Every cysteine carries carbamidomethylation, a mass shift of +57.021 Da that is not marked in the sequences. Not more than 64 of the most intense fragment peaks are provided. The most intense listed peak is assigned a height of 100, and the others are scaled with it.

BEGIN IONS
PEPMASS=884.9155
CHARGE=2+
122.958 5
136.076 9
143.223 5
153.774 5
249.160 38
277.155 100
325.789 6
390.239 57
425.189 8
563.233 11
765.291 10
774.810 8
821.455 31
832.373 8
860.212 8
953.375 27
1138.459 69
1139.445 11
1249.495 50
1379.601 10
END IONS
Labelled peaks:
563.233,y5
765.291,y7
953.375,y9
1138.459,y11
1379.601,y13
277.155,b2
390.239,b3
1249.495,y12-NH3
249.160,a2
136.076,immonium Y
Suggested sequence: IYLLQGQSTSDDDEGK
Confidence: 90%
Modifications: none | Monoisotopic mass: 1767.8163 Da | Mass error: +0.1 ppm | Matched intensity: 80% | Backbone bonds with an ion: 6 of 15 | Order not fixed by the main ion series: I1-Y2, L4-Q5, G6-Q7, S8-T9, S10-D11, D12-K16

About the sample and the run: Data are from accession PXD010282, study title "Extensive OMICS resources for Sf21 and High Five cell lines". The study's record names Spodoptera frugiperda and Trichoplusia ni. Recorded for this sample: strain: High Five; material: cells; extract: tryptic peptides, high pH reversed-phase prefractionated; method: MaxQuant Andromeda peak list, HCD FTMS. The proteins underwent trypsin digestion. Multiply charged fragments may be listed at their singly charged m/z, since the data were charge-deconvoluted.